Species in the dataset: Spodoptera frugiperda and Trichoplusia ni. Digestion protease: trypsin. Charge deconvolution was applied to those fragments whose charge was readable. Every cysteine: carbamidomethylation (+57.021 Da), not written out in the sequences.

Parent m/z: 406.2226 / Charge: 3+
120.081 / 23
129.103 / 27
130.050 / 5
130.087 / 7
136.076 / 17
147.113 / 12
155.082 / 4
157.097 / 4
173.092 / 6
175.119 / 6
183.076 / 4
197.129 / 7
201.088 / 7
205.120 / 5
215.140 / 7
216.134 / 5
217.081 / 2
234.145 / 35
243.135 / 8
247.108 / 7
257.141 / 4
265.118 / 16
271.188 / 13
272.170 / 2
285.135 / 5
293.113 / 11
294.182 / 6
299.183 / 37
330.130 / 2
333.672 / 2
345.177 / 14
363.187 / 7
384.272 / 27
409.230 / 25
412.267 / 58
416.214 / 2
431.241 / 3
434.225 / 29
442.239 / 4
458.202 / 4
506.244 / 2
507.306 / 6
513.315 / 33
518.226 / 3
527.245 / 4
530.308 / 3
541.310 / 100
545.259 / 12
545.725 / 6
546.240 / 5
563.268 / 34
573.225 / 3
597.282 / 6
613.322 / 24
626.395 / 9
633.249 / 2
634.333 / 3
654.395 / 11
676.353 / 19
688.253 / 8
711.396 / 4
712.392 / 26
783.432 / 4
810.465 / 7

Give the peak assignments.
147.11 -> y(1) | 234.15 -> y(2) | 363.19 -> y(3) | 434.23 -> y(4) | 563.27 -> y(5) | 676.35 -> y(6) | 299.18 -> b(3) | 412.27 -> b(4) | 541.31 -> b(5) | 654.40 -> b(6) | 783.43 -> b(7) | 129.10 -> y(1)-H2O | 130.09 -> y(1)-NH3 | 216.13 -> y(2)-H2O | 345.18 -> y(3)-H2O | 173.09 -> y(3)-H2O²⁺ | 416.21 -> y(4)-H2O | 545.26 -> y(5)-H2O | 546.24 -> y(5)-NH3 | 271.19 -> a(3) | 384.27 -> a(4) | 513.32 -> a(5) | 626.40 -> a(6) | 183.08 -> EA-H2O internal | 201.09 -> EA internal | 215.14 -> LE-CO internal | 217.08 -> ES internal | 243.14 -> LE internal | 330.13 -> EAE internal

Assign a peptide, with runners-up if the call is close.
RAALELEAESK (confidence 0.99)

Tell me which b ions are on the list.
b3, b4, b5, b6 and b7.

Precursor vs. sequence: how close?
m/z (calc) = 406.2226; error = 0.0 ppm.

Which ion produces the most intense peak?
m/z 541.310, ion b(5), the first 5 residues (RAALE), charge 1+.

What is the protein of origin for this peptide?
Methyltransferase C9orf114 (LOC113500439, A0A7E5W8N0, Trichoplusia ni), residues 38 to 48.